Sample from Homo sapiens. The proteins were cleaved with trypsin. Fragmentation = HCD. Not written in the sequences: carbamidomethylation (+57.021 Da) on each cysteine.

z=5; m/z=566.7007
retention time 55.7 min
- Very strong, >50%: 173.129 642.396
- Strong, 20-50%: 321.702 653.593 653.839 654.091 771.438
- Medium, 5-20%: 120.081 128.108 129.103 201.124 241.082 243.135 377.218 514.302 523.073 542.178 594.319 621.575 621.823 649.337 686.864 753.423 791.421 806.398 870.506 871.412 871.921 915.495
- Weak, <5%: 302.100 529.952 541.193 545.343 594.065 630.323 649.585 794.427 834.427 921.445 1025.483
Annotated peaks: 129.103 is y1-H2O, 173.129 is a2, 201.124 is b2, 243.135 is EL internal, 302.100 is EN[+0.9840]G internal, 321.702 is y5++, 377.218 is y6-H2O++, 529.952 is y13+++, 545.343 is y4, 621.823 is b11++, 630.323 is y10++, 642.396 is y5, 686.864 is y11++, 753.423 is y6-H2O, 771.438 is y6, 791.421 is y20+++, 794.427 is y13++, 834.427 is y21+++, 870.506 is y7, 915.495 is y15++
Leading candidate: SIQEN[+0.9840]GELKIESKIEEMVEPLREK (confidence 0.75); else SIQ[+0.9840]ENGELKIESKIEEMVEPLREK (confidence 0.10); else SIQENGELKIESKIEEMVEPLREK with an M+1 precursor (confidence 0.05)
From protein: UDP-glucuronic acid decarboxylase 1 (UXS1, Q8NBZ7)
Neutral mass: 2828.467 Da